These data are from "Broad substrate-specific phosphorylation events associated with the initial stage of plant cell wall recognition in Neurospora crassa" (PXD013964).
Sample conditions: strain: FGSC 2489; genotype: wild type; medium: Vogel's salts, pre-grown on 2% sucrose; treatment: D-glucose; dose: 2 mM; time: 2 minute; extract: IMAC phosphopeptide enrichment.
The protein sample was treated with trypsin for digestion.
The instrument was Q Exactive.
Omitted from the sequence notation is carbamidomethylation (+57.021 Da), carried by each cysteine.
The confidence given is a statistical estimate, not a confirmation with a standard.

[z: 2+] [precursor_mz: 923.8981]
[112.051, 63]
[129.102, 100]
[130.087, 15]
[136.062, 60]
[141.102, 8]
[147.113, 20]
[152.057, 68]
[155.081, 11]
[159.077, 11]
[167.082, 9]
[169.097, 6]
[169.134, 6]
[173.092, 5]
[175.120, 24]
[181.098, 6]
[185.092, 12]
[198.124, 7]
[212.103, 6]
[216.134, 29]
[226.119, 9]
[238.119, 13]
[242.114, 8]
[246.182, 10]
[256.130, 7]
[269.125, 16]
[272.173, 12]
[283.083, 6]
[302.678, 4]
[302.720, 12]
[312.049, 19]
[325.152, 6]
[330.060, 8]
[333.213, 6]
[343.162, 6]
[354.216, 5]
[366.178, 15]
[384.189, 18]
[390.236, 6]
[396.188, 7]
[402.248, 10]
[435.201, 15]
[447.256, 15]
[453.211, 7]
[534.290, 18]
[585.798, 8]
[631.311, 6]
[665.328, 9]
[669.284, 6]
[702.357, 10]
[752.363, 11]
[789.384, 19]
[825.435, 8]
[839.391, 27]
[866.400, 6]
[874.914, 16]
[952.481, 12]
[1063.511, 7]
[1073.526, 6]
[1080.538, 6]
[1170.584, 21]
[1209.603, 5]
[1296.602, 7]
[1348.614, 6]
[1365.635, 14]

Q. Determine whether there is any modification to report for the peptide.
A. Yes, list cyclisation to pyroglutamate on the N-terminus and phosphorylation on S5.

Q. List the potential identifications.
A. (-17.03)-QGSKS(+79.97)SEQLSSMSGGSVK
Confidence: probable

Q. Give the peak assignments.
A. 129.102 is y_1-18, 130.087 is y_1-17, 147.113 is y_1, 246.182 is y_2, 333.213 is y_3, 366.178 is b_4-18, 384.189 is b_4, 390.236 is y_4, 447.256 is y_5, 453.211 is b_5-98, 534.290 is y_6, 665.328 is y_7, 669.284 is b_7-98, 752.363 is y_8, 839.391 is y_9, 874.914 is parent-98^2, 952.481 is y_10, 1063.511 is y_11-17, 1080.538 is y_11, 1296.602 is y_13, 1365.635 is y_14-98

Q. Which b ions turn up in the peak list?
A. b4.

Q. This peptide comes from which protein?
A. GTPase activating protein (NCU03852, Q7RW81), residues 1348 to 1365.

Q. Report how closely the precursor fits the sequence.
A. Error in ppm: 0.0 (calculated m/z 923.8981).

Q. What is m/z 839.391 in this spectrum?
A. m/z: 839.391 | Ion: y_9 | Description: the last 9 residues (SSMSGGSVK), charge 1+